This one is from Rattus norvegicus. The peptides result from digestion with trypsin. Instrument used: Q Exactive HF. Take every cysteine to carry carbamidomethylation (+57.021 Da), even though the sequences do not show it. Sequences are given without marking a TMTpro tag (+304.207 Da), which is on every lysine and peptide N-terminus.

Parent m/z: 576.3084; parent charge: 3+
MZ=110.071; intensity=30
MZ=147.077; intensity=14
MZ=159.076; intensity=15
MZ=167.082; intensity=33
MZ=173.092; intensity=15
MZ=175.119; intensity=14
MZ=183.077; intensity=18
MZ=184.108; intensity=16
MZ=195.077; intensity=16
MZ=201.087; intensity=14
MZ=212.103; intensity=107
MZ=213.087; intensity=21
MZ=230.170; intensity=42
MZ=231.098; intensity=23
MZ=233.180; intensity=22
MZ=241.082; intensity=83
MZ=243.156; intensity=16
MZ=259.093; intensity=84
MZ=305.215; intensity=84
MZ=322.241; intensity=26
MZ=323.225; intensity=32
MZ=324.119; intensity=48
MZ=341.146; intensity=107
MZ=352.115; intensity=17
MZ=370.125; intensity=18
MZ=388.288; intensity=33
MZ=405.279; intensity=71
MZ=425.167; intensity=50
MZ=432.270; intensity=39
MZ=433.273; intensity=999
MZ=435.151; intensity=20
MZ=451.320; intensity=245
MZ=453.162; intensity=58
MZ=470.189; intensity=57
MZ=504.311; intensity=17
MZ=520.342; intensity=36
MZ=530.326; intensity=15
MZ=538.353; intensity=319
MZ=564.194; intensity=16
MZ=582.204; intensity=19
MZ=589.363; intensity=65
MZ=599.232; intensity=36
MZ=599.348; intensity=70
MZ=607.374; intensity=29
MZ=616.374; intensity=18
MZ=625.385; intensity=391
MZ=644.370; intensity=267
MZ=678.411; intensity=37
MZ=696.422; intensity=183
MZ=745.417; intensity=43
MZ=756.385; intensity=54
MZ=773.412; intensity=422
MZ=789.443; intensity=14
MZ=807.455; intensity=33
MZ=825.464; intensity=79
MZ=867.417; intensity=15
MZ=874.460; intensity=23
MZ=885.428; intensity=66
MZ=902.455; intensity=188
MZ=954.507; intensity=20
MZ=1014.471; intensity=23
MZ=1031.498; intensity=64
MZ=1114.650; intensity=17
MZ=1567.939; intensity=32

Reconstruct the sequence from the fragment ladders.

Charge 3+ and m/z 576.3084 put the neutral mass of the precursor at 1725.903 Da.

y series read C-terminus first; origin at water plus a proton (19.018):
y1 451.320: +432.302 = K(+304.21)
y2 538.353: +87.033 = S
y3 625.385: +87.032 = S
y4 696.422: +71.037 = A
y5 825.464: +129.042 = E
y6 954.507: +129.043 = E
Whole peptide (MH+) minus the last y ion: 772.40 = an unassigned stretch

Stepping through the b ions from the N-terminus, beginning from a proton (1.007):
b1 433.273: +432.266 = Q with the terminal +304.21
b2 530.326: +97.053 = P
b3 644.370: +114.044 = N
b4 773.412: +129.042 = E
b5 902.455: +129.043 = E
b6 1031.498: +129.043 = E

The matching peptide is QPNEEEASSK; 1725.903 Da is its calculated mass.

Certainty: 0.99
Marked peaks: 451.32 (y1+) | 538.35 (y2+) | 625.39 (y3+) | 696.42 (y4+) | 825.46 (y5+) | 954.51 (y6+) | 433.27 (b1+) | 530.33 (b2+) | 644.37 (b3+) | 773.41 (b4+) | 902.46 (b5+) | 1031.50 (b6+) | 520.34 (y2-H2O+) | 607.37 (y3-H2O+) | 678.41 (y4-H2O+) | 807.46 (y5-H2O+) | 756.39 (b4-NH3+) | 885.43 (b5-NH3+) | 1014.47 (b6-NH3+) | 405.28 (a1+) | 616.37 (a3+) | 745.42 (a4+) | 874.46 (a5+) | 159.08 (internal-AS) | 173.09 (internal-EA-CO) | 183.08 (internal-EA-H2O) | 184.11 (internal-PN-CO) | 201.09 (internal-EA) | 212.10 (internal-PN) | 231.10 (internal-EE-CO) | 241.08 (internal-EE-H2O) | 259.09 (internal-EE) | 341.15 (internal-PNE) | 470.19 (internal-PNEE) | 599.23 (internal-PNEEE) | 305.22 (tag ion)